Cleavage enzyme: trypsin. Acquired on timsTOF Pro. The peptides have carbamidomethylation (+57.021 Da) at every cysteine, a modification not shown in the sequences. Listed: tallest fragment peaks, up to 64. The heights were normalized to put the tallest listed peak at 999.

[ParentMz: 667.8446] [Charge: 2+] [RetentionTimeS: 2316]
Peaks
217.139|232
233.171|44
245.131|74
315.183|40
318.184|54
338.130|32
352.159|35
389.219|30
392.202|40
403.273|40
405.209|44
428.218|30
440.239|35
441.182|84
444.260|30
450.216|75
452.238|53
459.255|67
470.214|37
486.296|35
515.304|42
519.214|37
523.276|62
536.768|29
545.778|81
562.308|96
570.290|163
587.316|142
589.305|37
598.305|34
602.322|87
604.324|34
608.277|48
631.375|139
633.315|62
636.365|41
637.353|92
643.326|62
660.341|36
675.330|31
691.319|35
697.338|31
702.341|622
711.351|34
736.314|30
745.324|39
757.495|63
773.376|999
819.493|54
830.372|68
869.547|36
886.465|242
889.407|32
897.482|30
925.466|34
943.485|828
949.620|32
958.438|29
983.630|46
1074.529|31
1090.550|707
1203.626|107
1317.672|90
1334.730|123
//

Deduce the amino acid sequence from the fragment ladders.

Charge 2+ and m/z 667.8446 put the neutral mass of the precursor at 1333.675 Da.

Series: y; read from: C-terminus; start: water plus a proton (19.018):
y? 459.255: +440.237 = a gap (residues unknown)
y? 587.316: +128.061 = Q
y? 702.341: +115.025 = D
y? 773.376: +71.035 = A
y? 886.465: +113.089 = L/I
y? 943.485: +57.020 = G
y? 1090.550: +147.065 = F
y? 1203.626: +113.076 = L/I
Subtract the last y ion from the whole peptide (MH+): 131.06 = M

b series, read from the N-terminus, starting from a proton (1.007):
b2 245.131: +244.124 = a mass that would fit F + P, or L/I + M
b3 392.202: +147.071 = F
b5 562.308: +170.106 = a mass that would fit A + V, or G + L/I

Reading, N- to C-terminus: MLFGLADQ(440.237 Da) (unresolved stretches are given as masses). Any L could be I.

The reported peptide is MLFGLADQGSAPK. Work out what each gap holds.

- GSAPK: calculated 440.238, observed 440.237
Its calculated mass is 1333.670 Da, and the precursor gives 1333.675.

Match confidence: near certain, 99%
Assignments: 217.139 a2, 245.131 b2, 389.219 FGLA internal, 392.202 b3, 459.255 y5, 536.768 y11-H2O 2+, 545.778 y11 2+, 562.308 b5, 570.290 y6-NH3, 587.316 y6, 602.322 y12 2+, 702.341 y7, 773.376 y8, 886.465 y9, 925.466 y10-H2O, 943.485 y10, 1090.550 y11, 1203.626 y12